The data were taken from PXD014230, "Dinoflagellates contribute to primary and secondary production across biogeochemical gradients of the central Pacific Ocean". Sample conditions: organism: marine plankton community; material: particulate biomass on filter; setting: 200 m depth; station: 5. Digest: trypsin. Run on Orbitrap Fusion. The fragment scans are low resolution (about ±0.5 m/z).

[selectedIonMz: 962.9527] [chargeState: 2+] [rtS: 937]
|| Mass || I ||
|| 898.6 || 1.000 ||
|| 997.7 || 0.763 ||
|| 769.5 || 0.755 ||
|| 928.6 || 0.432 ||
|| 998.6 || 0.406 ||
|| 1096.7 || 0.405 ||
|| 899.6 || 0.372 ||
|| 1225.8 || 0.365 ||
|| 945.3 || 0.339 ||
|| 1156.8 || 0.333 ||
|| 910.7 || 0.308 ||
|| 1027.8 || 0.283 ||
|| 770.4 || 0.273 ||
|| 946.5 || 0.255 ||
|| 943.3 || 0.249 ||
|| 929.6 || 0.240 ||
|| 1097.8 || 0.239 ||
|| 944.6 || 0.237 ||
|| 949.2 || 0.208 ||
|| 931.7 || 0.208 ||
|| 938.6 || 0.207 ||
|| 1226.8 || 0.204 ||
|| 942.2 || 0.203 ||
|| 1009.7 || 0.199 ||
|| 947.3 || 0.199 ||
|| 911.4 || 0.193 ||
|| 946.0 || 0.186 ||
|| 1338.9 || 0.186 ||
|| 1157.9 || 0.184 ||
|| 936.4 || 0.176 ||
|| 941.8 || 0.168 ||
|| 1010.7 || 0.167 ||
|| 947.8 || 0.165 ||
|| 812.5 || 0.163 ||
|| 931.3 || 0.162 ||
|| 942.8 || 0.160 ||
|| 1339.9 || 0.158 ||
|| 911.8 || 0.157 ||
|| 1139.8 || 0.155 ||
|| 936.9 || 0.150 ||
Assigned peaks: nothing assigned
First choice: unassigned
Neutral mass: 1923.891 Da